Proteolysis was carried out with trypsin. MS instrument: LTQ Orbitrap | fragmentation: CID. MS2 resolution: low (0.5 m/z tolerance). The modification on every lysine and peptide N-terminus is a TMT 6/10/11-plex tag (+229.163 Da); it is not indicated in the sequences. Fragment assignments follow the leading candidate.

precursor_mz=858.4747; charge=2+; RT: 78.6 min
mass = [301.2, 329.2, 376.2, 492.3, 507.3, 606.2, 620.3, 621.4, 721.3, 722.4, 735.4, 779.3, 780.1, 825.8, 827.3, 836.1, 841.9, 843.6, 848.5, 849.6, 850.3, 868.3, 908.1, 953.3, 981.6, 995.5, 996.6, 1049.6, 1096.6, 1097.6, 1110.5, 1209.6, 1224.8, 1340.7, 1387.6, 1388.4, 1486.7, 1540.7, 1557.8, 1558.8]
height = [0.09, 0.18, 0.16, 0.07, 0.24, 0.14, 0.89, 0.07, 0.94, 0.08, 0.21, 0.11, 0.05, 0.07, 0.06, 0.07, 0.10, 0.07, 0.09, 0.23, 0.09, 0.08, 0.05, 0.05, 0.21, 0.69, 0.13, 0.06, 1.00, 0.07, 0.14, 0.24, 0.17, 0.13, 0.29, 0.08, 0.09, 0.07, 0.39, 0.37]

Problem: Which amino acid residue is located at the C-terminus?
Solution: Lysine [K].

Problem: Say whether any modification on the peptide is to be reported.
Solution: Negative.

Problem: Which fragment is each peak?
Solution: 376.2: y1+ +K, 507.3: y2+ +M, 620.3: y3+ +I, 735.4: y4+ +D, 848.5: y5+ +L, 995.5: y6+ +F, 1110.5: y7+ +D, 1224.8: y8+ +N, 1387.6: y9+ +Y, 329.2: b1+ +V, 492.3: b2+ +Y, 606.2: b3+ +N, 721.3: b4+ +D, 868.3: b5+ +F, 981.6: b6+ +L, 1096.6: b7+ +D, 1209.6: b8+ +I, 1340.7: b9+ +M, 301.2: a1+, 849.6: parent-H2O++, 621.4: y3+ iso1, 722.4: b4+ iso1, 996.6: y6+ iso1, 1097.6: b7+ iso1

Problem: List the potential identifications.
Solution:
1. VYNDFLDIMK	secure